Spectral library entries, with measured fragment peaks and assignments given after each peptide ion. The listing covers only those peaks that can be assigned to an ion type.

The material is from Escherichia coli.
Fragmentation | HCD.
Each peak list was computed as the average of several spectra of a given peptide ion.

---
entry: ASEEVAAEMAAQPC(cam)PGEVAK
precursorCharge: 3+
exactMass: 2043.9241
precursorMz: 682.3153
mz: [141.07, 143.08, 147.11, 159.08, 199.07, 200.10, 201.09, 201.12, 203.08, 217.08, 218.15, 259.09, 270.11, 271.14, 272.12, 274.12, 284.12, 288.12, 317.22, 346.12, 358.16, 383.19, 399.15, 417.16, 429.21, 445.19, 454.23, 488.23, 498.22, 516.23, 541.21, 569.26, 582.32, 587.27, 600.33, 640.28, 658.30, 760.37, 769.34, 787.35, 857.42, 900.37, 918.39, 967.46, 968.45, 989.42, 1056.51, 1127.55]
height: [0.041, 0.083, 0.064, 0.062, 0.032, 0.092, 0.068, 0.035, 0.044, 0.040, 0.056, 0.092, 0.092, 0.032, 0.075, 0.032, 0.116, 0.033, 0.060, 0.071, 0.029, 0.112, 0.038, 0.114, 0.098, 0.024, 0.100, 0.041, 0.054, 0.078, 0.073, 0.043, 0.028, 0.067, 0.679, 0.087, 0.066, 0.095, 0.060, 0.212, 1.000, 0.032, 0.106, 0.028, 0.129, 0.046, 0.067, 0.034]
assignment: ["b2-H2O", "internal AA", "y1", "b2", "internal SE-H2O", "internal AQ", "internal AE", "y2-NH3", "internal MA", "internal SE", "y2", "internal EE", "b3-H2O", "internal AAQ", "internal AAE", "internal MAA", "internal PGE", "b3", "y3", "internal SEE", "internal EEV", "internal PGEV", "b4-H2O", "b4", "y8++", "internal SEEV", "internal PGEVA", "a5", "b5-H2O", "b5", "internal PC(cam)PGE", "b6-H2O", "y6-H2O", "b6", "y6", "internal PC(cam)PGEV", "b7", "y7", "b8-H2O", "b8", "y8", "b9-H2O", "b9", "y9-H2O", "y9-NH3", "b10", "y10", "y11"]
Confidence in the match: 99%

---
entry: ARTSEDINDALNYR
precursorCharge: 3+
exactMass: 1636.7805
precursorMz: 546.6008
mz: [136.08, 175.12, 201.12, 202.08, 211.12, 229.12, 230.08, 321.16, 338.18, 416.22, 435.20, 452.23, 565.31, 636.35, 642.28, 660.30, 751.37, 773.38, 848.39, 865.42, 985.43, 1002.45, 1056.46, 1073.49]
height: [0.103, 0.139, 0.148, 0.047, 0.038, 0.079, 0.085, 0.041, 0.079, 0.060, 0.064, 0.303, 0.412, 0.301, 0.049, 1.000, 0.300, 0.323, 0.074, 0.213, 0.049, 0.083, 0.035, 0.036]
assignment: ["imm(Y)", "y1", "internal DI-CO", "internal ND-CO", "b2-NH3", "internal DI", "internal ND", "y2-NH3", "y2", "b4", "y3-NH3", "y3", "y4", "y5", "b6-H2O", "b6", "y6", "b7", "y7-NH3", "y7", "b9-NH3", "b9", "b10-NH3", "b10"]
Confidence in the match: 99%

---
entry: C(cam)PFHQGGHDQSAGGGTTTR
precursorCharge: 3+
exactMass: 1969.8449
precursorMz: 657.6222
mz: [101.07, 110.07, 120.08, 133.04, 175.12, 230.10, 244.09, 253.09, 258.09, 266.13, 285.14, 367.14, 387.15, 405.16, 452.68, 461.19, 509.70, 510.20, 514.22, 518.71, 535.28, 542.22, 573.73, 574.23, 582.74, 592.31, 594.28, 604.28, 617.25, 626.25, 649.33, 651.30, 651.62, 651.95, 670.28, 706.32, 706.82, 715.33, 720.36, 783.86, 789.39, 807.40, 857.39, 918.43, 935.46, 1036.41, 1050.48, 1301.59]
height: [0.060, 0.468, 0.104, 0.224, 0.200, 0.120, 0.066, 0.071, 0.115, 0.102, 0.127, 0.061, 0.080, 0.376, 0.071, 0.115, 0.159, 0.243, 0.086, 0.439, 0.096, 0.130, 0.085, 0.135, 0.197, 0.223, 0.081, 0.089, 0.170, 0.115, 1.000, 0.109, 0.146, 0.275, 0.067, 0.144, 0.262, 0.074, 0.688, 0.272, 0.070, 0.869, 0.129, 0.219, 0.363, 0.073, 0.303, 0.110]
assignment: ["imm(Q)", "imm(H)", "imm(F)", "a1", "y1", "a2", "internal DQ", "internal HD", "b2", "internal HQ", "internal FH", "internal GGHD", "b3-H2O", "b3", "b8-NH3++", "b8++", "b9-H2O++", "b9-NH3++", "a4", "b9++", "y5", "b4", "b10-H2O++", "b10-NH3++", "b10++", "y6", "y12++", "y18+++", "b11-H2O++", "b11++", "y7", "y14++", "prec-H2O+++", "prec-NH3+++", "b5", "y15-H2O++", "y15-NH3++", "y15++", "y8", "y16++", "y9-H2O", "y9", "y17++", "y10-NH3", "y10", "b9", "y11", "y14"]
Confidence in the match: 99%